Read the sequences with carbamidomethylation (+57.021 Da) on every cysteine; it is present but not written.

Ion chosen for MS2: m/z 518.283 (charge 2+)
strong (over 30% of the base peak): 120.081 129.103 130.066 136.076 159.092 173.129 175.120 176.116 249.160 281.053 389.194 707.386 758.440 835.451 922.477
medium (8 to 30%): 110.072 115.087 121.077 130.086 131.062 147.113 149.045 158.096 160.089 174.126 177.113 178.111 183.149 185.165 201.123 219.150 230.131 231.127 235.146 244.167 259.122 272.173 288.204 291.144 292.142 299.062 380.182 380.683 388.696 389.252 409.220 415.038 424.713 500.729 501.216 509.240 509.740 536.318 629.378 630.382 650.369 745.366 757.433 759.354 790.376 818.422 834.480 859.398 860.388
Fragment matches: {"y1": 175.120, "y2": 288.204, "y3": 389.252, "y4": 536.318, "y5": 650.369, "y6": 707.386, "y7": 835.451, "y8": 922.477, "b2": 201.123, "y7-17": 818.422, "y7-18^2": 409.220, "a2": 173.129, "immonium F": 120.081}
What it could be:
1) LSQGNFTLR (very high)
PTMs: none | Elemental formula: C45H74N14O14 | Calculated mass: 1034.5509 Da | Backbone bonds with an ion: 8 of 8 | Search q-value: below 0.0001 | Residues whose order the peaks leave open: none

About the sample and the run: Biological source: Arabidopsis thaliana. The sample: strain: Col-0; genotype: wild type; treatment: 15N metabolic labelling. Proteolysis was carried out with trypsin. How were the spectra acquired? On Orbitrap Exploris 240, using HCD.